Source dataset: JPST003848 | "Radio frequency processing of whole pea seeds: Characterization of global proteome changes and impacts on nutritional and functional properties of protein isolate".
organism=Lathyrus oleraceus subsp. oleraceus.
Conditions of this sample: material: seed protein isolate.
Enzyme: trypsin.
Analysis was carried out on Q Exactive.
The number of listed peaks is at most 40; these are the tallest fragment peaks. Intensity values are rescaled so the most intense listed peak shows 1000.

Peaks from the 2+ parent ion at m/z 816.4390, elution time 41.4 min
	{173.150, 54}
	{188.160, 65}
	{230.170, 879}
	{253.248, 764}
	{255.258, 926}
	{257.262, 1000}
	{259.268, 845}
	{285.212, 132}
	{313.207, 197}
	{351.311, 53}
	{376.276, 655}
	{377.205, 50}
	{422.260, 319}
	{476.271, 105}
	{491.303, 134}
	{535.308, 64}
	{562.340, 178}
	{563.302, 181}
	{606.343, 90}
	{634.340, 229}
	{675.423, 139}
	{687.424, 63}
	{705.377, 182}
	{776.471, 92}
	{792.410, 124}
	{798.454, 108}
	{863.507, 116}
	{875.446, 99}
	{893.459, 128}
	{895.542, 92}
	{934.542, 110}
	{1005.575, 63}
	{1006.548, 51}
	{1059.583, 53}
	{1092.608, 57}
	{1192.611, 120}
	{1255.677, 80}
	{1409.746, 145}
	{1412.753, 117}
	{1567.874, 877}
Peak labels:
whole tag: 230.170
y1: 376.276
b1: 377.205
b2-64: 476.271
y2: 491.303
y3: 562.340
b3-64: 563.302
b4-64: 634.340
y4: 675.423
b5-64: 705.377
y5: 776.471
b6-64: 792.410
y6: 863.507
b7-64: 893.459
y7: 934.542
y8: 1005.575
y9: 1092.608
b10-64: 1192.611
y10: 1255.677
Call: [+229.1629]-M[+15.9949]YSAASTIADK[+229.1629] (confidence 0.99)
Elemental formula: C65[13C]8H120N14[15N]2O23S | Calculated monoisotopic mass: 1630.8642 Da | Error: -0.5 ppm | Backbone bonds with an ion: 10 of 10 | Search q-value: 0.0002 | Species: Pisum sativum | Stretches of unproven order: none